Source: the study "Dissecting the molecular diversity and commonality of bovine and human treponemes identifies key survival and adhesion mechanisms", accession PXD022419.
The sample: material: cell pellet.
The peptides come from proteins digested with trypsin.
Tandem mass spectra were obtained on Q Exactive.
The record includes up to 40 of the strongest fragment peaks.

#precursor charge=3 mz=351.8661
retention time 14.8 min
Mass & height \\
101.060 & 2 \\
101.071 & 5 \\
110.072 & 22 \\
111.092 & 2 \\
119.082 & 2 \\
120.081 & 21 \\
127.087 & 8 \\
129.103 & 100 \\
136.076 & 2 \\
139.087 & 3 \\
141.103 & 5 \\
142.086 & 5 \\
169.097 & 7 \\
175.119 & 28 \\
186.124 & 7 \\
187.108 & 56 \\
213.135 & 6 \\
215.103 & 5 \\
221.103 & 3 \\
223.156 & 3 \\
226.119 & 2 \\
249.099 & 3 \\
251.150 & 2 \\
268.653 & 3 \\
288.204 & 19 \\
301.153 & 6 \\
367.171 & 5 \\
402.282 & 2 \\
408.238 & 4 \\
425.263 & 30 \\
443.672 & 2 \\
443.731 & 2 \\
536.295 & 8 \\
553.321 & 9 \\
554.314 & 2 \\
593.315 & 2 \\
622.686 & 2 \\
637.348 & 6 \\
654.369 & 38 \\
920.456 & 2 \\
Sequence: GKDVTQHIR (confident, 98%)
Molecular formula: C44H76N16O14; Monoisotopic mass: 1052.5727 Da; Share of listed intensity explained: 61%; Bonds covered: 7 of 8; Protein match: Capsule assembly Wzi family protein (FUT82_06635, A0A0B7GV32); Stretches of unproven order: G1-K2
Fragment annotation:
  101.071 immonium Q
  110.072 immonium H
  169.097 b2-17
  175.119 y1
  186.124 b2
  187.108 DV-28 internal
  213.135 y3(2+)
  215.103 DV internal
  223.156 HI-28 internal
  251.150 HI internal
  268.653 y4-17(2+)
  288.204 y2
  301.153 b3
  367.171 TQH internal
  408.238 y3-17
  425.263 y3
  536.295 y4-17
  553.321 y4
  637.348 y5-17
  654.369 y5